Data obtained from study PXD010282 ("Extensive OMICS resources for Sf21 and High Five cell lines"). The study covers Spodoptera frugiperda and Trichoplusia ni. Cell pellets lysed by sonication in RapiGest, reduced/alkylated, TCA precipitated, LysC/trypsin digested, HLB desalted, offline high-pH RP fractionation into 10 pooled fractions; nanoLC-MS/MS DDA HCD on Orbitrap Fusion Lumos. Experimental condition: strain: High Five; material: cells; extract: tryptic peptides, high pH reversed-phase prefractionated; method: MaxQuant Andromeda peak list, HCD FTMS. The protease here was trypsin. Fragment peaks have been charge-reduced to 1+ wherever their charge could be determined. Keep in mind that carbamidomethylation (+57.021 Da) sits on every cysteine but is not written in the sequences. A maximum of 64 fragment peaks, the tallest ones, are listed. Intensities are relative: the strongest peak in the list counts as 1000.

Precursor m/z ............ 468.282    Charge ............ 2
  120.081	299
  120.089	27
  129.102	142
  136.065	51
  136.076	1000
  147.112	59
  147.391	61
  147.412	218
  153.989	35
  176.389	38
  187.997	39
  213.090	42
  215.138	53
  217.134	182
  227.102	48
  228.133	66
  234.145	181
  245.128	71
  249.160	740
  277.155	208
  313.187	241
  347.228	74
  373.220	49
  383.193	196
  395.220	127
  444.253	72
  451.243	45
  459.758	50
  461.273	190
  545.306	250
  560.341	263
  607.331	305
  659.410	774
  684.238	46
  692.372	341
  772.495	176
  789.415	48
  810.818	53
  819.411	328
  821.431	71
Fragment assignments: 147.112 (y1) | 234.145 (y2) | 347.228 (y3) | 461.273 (y4) | 560.341 (y5) | 659.410 (y6) | 772.495 (y7) | 277.155 (b2) | 129.102 (y1-H2O) | 249.160 (a2) | 228.133 (int. NL) | 313.187 (int. VVN) | 136.076 (immonium Y)
Peptide call: YLVVNLSK
Confidence: high
Formula: C44H74N10O12 | Calculated monoisotopic mass: 934.5488 Da | Explained intensity: 57% | Backbone bonds with an ion: 7 of 7 | Protein: CCR4-NOT transcription complex subunit 1 (LOC113504324, A0A7E5WNX7) | Location: 15-22 | Protein's organism: Trichoplusia ni | Stretches of unproven order: none